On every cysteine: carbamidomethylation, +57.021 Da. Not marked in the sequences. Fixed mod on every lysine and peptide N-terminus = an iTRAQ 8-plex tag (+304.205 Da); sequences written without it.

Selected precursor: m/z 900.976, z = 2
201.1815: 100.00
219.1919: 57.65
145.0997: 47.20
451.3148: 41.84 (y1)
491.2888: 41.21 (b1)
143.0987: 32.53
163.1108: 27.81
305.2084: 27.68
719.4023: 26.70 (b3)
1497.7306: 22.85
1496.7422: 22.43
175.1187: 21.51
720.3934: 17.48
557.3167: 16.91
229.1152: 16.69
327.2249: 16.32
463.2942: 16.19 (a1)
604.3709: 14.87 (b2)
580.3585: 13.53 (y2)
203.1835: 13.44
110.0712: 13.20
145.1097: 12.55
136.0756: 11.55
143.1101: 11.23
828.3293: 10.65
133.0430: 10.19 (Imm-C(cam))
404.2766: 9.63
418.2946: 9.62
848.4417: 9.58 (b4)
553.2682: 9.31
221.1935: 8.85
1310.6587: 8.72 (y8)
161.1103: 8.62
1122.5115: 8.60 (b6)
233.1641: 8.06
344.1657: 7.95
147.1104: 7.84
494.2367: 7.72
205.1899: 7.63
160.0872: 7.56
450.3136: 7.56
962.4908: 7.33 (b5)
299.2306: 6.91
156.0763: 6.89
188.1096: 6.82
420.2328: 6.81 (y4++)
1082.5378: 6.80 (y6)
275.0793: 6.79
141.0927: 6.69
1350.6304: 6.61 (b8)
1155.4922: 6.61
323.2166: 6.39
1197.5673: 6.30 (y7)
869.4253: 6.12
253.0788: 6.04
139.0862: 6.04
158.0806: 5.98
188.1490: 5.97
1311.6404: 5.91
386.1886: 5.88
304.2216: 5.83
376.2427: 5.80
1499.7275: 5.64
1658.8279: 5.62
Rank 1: WLDENCVEK
Confidence: 99%
Not ruled out: n/a
PTMs: only the fixed ones
Molecular formula: C65[13C]14H125N19[15N]2O24S
Monoisotopic mass: 1799.9337 Da
Matched intensity: 24%
Bonds covered: 8 of 8
Protein's organism: Penaeus vannamei
Order not shown by the fragments: none

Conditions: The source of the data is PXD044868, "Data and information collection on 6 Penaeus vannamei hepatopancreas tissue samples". Taxon: Penaeus vannamei. Hepatopancreas protein extraction, iTRAQ labelling of pooled subgroups (3 per group), LC-MS/MS on a Q Exactive HF. The proteins underwent trypsin digestion. Instrument = Q Exactive HF.